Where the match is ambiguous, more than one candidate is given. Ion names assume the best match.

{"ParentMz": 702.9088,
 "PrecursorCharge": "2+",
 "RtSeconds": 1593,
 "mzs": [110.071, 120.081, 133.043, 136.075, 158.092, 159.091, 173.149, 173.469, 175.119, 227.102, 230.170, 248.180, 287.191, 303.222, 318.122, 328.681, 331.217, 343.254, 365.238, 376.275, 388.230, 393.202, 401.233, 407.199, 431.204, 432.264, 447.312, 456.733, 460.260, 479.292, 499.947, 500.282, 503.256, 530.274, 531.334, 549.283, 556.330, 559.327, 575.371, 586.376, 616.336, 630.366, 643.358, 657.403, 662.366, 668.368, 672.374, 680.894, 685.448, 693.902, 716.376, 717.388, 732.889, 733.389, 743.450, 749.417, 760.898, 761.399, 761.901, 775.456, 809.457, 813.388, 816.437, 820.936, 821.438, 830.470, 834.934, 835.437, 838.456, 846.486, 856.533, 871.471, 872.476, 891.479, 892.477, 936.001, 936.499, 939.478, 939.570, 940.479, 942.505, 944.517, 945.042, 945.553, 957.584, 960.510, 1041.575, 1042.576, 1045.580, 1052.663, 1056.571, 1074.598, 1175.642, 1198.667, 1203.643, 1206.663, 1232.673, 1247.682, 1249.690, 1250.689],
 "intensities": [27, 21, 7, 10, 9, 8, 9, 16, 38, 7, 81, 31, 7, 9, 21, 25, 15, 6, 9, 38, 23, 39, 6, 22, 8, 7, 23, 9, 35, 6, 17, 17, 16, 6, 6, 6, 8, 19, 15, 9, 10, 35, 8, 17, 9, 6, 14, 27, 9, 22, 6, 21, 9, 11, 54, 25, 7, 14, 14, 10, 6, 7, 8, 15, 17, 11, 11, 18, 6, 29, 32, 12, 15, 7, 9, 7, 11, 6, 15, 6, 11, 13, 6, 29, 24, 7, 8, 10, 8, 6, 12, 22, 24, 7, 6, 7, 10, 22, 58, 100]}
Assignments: 175.119 -> y1, 549.283 -> y4, 662.366 -> y5, 775.456 -> y6, 388.230 -> y6^2, 846.486 -> y7, 945.553 -> y8, 1074.598 -> y9, 331.217 -> b1, 460.260 -> b2, 559.327 -> b3, 630.366 -> b4, 743.450 -> b5, 856.533 -> b6, 957.584 -> b7, 158.092 -> y1-17, 318.122 -> y2-17, 431.204 -> y3-17, 939.570 -> b7-18, 1052.663 -> b8-18, 303.222 -> a1, 432.264 -> a2, 531.334 -> a3, 693.902 -> parent-18^2, 133.043 -> Imm-C(cam), 230.170 -> whole tag
Shortlist:
  [TMT6plex]-TEVALLTLC[Carbamidomethyl]R	0.99
PTMs: a TMT 6/10/11-plex tag on the N-terminus and carbamidomethylation on C9
Molecular formula: C58[13C]4H110N15[15N]O18S
Calculated mass: 1403.8009 Da
Precursor error: +1.5 ppm
Matched intensity: 34%
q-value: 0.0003
Order not shown by the fragments: L8-C9

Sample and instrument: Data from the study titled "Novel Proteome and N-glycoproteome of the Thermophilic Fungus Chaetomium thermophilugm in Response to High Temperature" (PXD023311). The sample originates from Thermochaetoides thermophila. The sample: strain: CGMCC 3.17990; material: mycelium; medium: CCM medium; time: 3 days growth; temperature: 30, 50 and 55 °C mixed in one TMT set; fraction: 17. Proteolytic enzyme: trypsin. Instrument: Q Exactive Plus (fragmentation by HCD).